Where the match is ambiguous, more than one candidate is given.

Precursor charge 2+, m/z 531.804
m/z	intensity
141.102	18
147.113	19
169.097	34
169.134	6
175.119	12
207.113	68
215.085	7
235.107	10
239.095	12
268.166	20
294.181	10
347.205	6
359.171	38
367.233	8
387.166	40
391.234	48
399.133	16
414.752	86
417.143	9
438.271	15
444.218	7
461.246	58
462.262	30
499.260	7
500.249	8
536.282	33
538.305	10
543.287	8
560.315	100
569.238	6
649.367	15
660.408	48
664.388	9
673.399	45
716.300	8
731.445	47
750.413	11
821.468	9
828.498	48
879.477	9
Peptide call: SFPAVVAPFK (confident)
Modifications: none
Chemical formula: C53H79N11O12
Calculated monoisotopic mass: 1061.5910 Da
Cleavages seen: 6 of 9
From protein: Glycine--tRNA ligase (GARS1, P41250)
Organism: Homo sapiens
Stretches of unproven order: S1-F2, V5-A7
Fragment annotation:
* 147.11 = y1
* 294.18 = y2
* 391.23 = y3
* 660.41 = y6
* 731.45 = y7
* 828.50 = y8
* 414.75 = y8^2
* 235.11 = b2
* 207.11 = a2
* 141.10 = int(PA-28)
* 169.10 = int(PA)
* 268.17 = int(PAV)
* 367.23 = int(PAVV)
* 438.27 = int(PAVVA)

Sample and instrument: The specimen is from Homo sapiens. Sample details: strain: NB4; material: cells; medium: RPMI-1640; method: label-free nanoLC-MS/MS, Q Exactive, Top10 HCD. The peptide ions were fragmented by HCD.